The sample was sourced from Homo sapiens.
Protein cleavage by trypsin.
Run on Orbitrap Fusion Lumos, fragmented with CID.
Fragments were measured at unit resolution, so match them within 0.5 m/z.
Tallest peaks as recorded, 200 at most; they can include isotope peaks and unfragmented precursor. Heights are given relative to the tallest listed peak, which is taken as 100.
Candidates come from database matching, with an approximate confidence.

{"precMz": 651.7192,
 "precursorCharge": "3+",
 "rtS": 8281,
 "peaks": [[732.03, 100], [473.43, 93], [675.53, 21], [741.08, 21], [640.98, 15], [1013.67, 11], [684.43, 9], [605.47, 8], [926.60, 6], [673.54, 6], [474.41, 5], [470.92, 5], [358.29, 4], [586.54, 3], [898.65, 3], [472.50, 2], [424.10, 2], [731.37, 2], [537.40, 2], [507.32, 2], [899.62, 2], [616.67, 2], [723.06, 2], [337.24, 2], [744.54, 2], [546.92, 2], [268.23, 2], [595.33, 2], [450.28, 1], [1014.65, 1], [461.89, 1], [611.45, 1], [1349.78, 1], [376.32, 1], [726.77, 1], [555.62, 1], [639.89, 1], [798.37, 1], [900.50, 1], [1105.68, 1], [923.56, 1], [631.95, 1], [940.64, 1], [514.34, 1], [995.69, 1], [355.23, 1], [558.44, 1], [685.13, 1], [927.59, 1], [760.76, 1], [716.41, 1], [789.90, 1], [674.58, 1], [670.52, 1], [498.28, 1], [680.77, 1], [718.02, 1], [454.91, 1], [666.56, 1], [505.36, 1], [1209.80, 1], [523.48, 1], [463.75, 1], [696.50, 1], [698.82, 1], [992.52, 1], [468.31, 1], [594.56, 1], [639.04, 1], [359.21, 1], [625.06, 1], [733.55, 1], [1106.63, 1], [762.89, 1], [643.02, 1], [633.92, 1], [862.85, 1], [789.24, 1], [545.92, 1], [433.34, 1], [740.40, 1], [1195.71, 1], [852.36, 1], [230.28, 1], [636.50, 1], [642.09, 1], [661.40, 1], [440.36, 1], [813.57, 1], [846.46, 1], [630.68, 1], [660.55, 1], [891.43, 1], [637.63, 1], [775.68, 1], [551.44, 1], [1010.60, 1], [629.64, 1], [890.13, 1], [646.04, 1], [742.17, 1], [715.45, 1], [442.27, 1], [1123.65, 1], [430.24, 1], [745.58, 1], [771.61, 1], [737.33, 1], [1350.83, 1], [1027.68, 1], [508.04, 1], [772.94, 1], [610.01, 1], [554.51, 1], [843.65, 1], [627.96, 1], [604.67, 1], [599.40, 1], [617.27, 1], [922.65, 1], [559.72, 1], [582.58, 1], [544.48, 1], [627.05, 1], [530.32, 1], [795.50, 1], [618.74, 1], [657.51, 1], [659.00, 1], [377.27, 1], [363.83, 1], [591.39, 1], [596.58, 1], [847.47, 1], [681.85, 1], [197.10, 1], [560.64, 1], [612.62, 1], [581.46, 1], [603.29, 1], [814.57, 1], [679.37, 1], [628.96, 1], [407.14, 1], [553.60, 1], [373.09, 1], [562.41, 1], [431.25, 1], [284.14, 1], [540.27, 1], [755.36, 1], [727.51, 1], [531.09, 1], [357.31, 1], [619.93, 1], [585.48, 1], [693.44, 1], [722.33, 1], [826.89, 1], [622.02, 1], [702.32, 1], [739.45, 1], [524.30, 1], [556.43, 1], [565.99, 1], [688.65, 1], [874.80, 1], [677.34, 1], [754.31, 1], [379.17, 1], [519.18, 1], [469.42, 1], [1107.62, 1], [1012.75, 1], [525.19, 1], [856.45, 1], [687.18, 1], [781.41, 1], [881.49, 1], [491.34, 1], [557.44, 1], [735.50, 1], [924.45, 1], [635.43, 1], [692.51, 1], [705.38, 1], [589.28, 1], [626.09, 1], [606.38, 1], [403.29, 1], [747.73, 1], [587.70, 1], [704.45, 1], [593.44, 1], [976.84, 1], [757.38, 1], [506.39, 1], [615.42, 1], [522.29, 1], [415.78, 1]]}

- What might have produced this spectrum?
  {"(+229.16)-QPGVDSLSPVASLPK(+229.16)": "99%"}

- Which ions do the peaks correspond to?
    732.03 b13-18^2
  473.43 y2
  675.53 b12-18^2
  741.08 b13^2 or y13-18^2
  640.98 b11^2
  1013.67 b8
  684.43 b12^2
  926.60 b7
  673.54 y4
  474.41 y2+i
  470.92 y7^2
  358.29 b1
  586.54 y3
  898.65 a7
  1014.65 b8+i
  927.59 b7+i
  674.58 y4+i
  359.21 b1+i
  587.70 y3+i